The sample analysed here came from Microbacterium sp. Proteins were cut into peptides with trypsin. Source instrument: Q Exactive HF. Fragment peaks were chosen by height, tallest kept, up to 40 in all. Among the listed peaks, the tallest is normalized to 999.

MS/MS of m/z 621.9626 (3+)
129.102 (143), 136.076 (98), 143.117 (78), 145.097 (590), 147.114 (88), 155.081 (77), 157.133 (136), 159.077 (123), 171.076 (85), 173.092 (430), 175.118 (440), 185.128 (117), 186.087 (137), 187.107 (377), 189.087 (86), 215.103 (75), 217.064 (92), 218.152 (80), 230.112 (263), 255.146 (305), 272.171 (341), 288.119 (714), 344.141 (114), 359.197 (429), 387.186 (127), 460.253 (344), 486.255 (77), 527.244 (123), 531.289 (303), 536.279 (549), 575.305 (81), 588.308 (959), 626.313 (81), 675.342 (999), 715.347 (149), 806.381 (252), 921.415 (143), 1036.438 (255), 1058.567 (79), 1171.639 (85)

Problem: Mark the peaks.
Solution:
- y1, 175.118
- y2, 272.171
- y4, 460.253
- y5, 531.289
- y6, 588.308
- y7, 675.342
- y8, 806.381
- y9, 921.415
- y10, 1036.438
- b2, 173.092
- b3, 288.119
- b4, 387.186
- b5, 486.255
- y2-NH3, 255.146
- b2-H2O, 155.081
- b7-H2O, 626.313
- a2, 145.097
- int. AL-CO, 157.133
- int. SA, 159.077
- int. TS-H2O, 171.076
- int. AL, 185.128
- int. VS, 187.107
- int. TS, 189.087
- int. DV, 215.103
- int. SAA, 230.112

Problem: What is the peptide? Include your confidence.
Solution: {"TADVVSAALDDMSGATSPR": "very high"}

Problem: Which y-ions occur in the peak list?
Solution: y1, y2, y4, y5, y6, y7, y8, y9 and y10.

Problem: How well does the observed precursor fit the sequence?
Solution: Compared with the calculated m/z (621.9633), the error amounts to -1.1 ppm.

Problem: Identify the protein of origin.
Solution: DNA polymerase III subunit gamma/tau (dnaX, A0A4Y4B545, Microbacterium maritypicum), residues 340 to 358; it is shared, with other genes numbering 1.

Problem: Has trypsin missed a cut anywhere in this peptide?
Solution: No missed sites.